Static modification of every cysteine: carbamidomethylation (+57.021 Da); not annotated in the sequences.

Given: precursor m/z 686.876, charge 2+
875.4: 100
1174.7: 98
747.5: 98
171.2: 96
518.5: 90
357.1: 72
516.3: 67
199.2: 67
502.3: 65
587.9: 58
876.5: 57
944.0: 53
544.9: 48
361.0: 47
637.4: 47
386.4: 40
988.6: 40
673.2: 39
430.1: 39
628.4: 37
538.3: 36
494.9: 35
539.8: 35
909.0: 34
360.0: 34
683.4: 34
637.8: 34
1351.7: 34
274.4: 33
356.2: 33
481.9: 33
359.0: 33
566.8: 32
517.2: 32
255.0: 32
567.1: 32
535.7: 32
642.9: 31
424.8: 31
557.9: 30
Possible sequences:
- VVADIKETNEVR (very high)
Modified residues: none
Monoisotopic mass: 1371.7358 Da
Bonds covered: 6 of 11
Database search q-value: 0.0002
Protein: Uncharacterized protein (Tery_0600, Q118N0)
Species: Trichodesmium erythraeum
Order not fixed by the main ion series: A3-D4, E7-E10, V11-R12
Fragment assignments:
  274.4 y2
  747.5 y6
  875.4 y7
  988.6 y8
  494.9 y8++
  1174.7 y10
  587.9 y10++
  637.4 y11++
  199.2 b2
  171.2 a2
  876.5 y7 13C

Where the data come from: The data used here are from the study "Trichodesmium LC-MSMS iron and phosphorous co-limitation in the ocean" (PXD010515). The origin of the sample is Trichodesmium erythraeum IMS101. Protein digestion was performed with trypsin. Instrument = Orbitrap Fusion. Fragment m/z values are accurate only to about 0.5.